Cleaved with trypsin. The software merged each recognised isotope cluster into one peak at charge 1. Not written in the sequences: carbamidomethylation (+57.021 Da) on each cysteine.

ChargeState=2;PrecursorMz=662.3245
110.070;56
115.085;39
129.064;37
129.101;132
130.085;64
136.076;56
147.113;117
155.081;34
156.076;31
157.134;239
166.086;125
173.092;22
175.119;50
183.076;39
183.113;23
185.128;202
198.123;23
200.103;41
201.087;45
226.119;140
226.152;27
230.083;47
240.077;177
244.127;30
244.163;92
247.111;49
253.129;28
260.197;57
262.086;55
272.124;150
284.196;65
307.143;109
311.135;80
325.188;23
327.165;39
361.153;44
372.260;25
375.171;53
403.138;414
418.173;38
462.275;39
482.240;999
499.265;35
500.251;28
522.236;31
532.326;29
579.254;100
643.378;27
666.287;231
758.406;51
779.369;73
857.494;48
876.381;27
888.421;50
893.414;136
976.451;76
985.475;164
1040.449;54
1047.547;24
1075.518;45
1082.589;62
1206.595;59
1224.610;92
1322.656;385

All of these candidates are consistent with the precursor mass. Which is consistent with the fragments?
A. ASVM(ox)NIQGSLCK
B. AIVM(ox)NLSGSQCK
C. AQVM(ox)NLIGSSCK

Answer: B

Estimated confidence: almost certain, 99%
Ions assigned:
- 157.134: a2
- 666.287: y6
- 185.128: b2
- 893.414: y8
- 129.101: y1-H2O
- 147.113: y1
- 307.143: y2
- 579.254: y5
- 976.451: y9-CH4SO
- 779.369: y7
- 284.196: b3
- 130.085: y1-NH3
- 1040.449: y9
- 375.171: internal M(ox)NL
- 1075.518: y10-CH4SO
- 361.153: internal VM(ox)N
- 418.173: y3-NH3
- 522.236: y4
- 876.381: y8-NH3